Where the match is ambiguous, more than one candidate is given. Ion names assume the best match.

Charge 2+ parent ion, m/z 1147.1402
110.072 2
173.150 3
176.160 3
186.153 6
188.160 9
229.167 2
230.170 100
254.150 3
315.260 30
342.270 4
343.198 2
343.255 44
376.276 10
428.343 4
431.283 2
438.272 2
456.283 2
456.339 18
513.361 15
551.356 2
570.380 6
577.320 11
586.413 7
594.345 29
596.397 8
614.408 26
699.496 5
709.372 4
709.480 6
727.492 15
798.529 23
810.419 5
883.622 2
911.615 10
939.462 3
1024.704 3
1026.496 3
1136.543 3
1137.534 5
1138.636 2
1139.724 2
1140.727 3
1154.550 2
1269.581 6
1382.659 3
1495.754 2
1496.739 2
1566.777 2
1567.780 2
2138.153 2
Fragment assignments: 230.170: whole tag, 343.255: b1, 315.260: a1, 594.345: y2, 614.408: b4, 798.529: b6, 456.339: b2, 513.361: b3, 727.492: b5, 577.320: y2-NH3, 376.276: y1, 911.615: b7, 596.397: b4-H2O, 586.413: a4, 1269.581: y8, 709.480: b5-H2O, 699.496: a5, 810.419: y4, 1137.534: y7-NH3, 709.372: y3, 428.343: a2, 1024.704: b8, 1026.496: y6, 1382.659: y9, 1136.543: y7-H2O, 939.462: y5, 1140.727: b9 13C, 1567.780: y11 13C, 1154.550: y7, 1139.724: b9, 1495.754: y10, 343.198: internal-GTLA, 1566.777: y11, 1138.636: prec-NH3 2+, 883.622: a7
Best hit: [TMT6plex]-ILGTLALIDQSETDW[Dioxidation]K[TMT6plex]
Match confidence: 0.90
PTMs: a TMT 6/10/11-plex tag on the N-terminus, dioxidation on W15 and a TMT 6/10/11-plex tag on K16 | Elemental formula: C97[13C]8H171N21[15N]2O33 | Error: +1.7 ppm | Share of listed intensity explained: 90% | Bond coverage: 15 of 15 | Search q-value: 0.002 | Protein match: Inorganic pyrophosphatase 2, mitochondrial (Ppa2, Q91VM9) | Location: 183-198 | Measured neutral mass: 2292.266 Da | Order not shown by the fragments: none

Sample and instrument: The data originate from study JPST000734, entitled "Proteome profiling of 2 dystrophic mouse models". The sample derives from Mus musculus. Sample conditions: strain: C57BL/6 background; material: tibialis anterior muscle; health: mixed: healthy and Duchenne muscular dystrophy models; multiplexed genotypes: wild type, mdx, mdx52 (3 mice each); fraction: IEF fraction 22. The enzyme used for digestion was trypsin. Mass spectrometer: Q Exactive. Fragmentation method: HCD.